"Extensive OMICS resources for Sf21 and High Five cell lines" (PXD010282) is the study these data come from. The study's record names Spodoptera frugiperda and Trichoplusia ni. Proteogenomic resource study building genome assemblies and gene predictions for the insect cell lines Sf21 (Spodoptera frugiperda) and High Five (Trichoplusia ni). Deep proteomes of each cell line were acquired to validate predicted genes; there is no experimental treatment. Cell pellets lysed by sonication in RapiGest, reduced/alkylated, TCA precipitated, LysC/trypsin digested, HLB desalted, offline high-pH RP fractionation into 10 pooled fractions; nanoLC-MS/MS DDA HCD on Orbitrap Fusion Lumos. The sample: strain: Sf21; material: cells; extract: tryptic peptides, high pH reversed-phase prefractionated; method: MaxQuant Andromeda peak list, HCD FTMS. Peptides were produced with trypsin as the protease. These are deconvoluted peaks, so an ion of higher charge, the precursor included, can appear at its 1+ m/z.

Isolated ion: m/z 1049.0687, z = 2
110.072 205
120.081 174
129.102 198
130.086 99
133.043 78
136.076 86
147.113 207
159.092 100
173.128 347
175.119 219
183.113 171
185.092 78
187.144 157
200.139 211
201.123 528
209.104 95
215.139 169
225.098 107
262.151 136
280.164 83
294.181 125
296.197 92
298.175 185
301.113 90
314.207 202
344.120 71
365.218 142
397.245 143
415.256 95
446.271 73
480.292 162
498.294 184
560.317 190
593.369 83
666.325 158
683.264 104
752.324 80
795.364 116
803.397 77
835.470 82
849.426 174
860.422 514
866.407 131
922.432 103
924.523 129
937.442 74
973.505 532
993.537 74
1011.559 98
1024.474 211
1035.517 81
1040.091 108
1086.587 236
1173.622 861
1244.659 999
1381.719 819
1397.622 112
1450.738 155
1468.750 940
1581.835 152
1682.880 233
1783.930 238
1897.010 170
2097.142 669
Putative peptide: TVLTTLSHASILGNENAISR (99%)
Modifications: none | Mass error: +0.1 ppm | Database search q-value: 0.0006
Annotated peaks: 110.07 = imm H | 173.13 = a2 | 175.12 = y1 | 183.11 = b2-H2O | 187.14 = internal LT-CO | 201.12 = b2 | 209.10 = internal HA | 215.14 = internal LT | 225.10 = internal SH | 262.15 = y2 | 296.20 = b3-H2O | 301.11 = internal GNE | 314.21 = b3 | 397.25 = b4-H2O | 415.26 = b4 | 446.27 = y4 | 498.29 = b5-H2O | 560.32 = y5 | 803.40 = y7 | 835.47 = b8-H2O | 860.42 = y8 | 924.52 = b9 | 973.51 = y9 | 993.54 = b10-H2O | 1086.59 = y10 | 1173.62 = y11 | 1244.66 = y12 | 1381.72 = y13 | 1450.74 = y14-H2O | 1468.75 = y14 | 1581.84 = y15 | 1682.88 = y16 | 1783.93 = y17 | 1897.01 = y18 | 2097.14 = p